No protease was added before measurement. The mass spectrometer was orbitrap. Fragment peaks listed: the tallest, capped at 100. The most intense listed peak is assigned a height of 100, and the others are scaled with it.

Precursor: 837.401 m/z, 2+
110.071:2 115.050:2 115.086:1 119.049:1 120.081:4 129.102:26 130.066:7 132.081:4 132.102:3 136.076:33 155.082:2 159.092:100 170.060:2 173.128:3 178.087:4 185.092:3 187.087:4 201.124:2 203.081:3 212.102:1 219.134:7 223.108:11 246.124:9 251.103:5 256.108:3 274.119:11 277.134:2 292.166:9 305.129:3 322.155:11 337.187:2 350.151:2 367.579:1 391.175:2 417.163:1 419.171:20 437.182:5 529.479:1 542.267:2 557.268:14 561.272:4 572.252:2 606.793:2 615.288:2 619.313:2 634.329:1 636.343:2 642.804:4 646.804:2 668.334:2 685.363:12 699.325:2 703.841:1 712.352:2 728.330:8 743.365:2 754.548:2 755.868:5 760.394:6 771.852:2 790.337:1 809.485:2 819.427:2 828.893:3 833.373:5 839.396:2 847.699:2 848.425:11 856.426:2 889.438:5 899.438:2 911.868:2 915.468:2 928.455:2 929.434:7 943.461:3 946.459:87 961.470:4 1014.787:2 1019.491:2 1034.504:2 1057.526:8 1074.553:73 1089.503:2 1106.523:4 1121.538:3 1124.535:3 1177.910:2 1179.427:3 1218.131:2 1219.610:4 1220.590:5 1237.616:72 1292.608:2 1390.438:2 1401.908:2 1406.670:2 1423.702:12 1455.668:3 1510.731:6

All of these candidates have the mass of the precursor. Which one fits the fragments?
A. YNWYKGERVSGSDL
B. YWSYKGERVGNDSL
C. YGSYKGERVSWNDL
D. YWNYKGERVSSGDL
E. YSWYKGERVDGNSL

(E)
Ion types: b and y; matched: 5 for A, 15 for B, 5 for C, 6 for D and 17 for E.

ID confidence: 99%
Fragment matches:
132.102 → y1
219.134 → y2
760.394 → y7
889.438 → y8
946.459 → y9
1074.553 → y10
1237.616 → y11
619.313 → y11^2
1423.702 → y12
712.352 → y12^2
1510.731 → y13
755.868 → y13^2
251.103 → b2
437.182 → b3
642.804 → b10^2
1455.668 → b12
771.852 → b13^2
201.124 → y2-H2O
743.365 → y7-NH3
928.455 → y9-H2O
929.434 → y9-NH3
1057.526 → y10-NH3
1219.610 → y11-H2O
1220.590 → y11-NH3
1406.670 → y12-NH3
703.841 → y12-NH3^2
419.171 → b3-H2O
223.108 → a2
828.893 → p-NH3^2
246.124 → internal SW-CO
256.108 → internal SW-H2O
274.119 → internal SW
292.166 → internal YK
322.155 → internal WY-CO
350.151 → internal WY
136.076 → Y immonium
159.092 → W immonium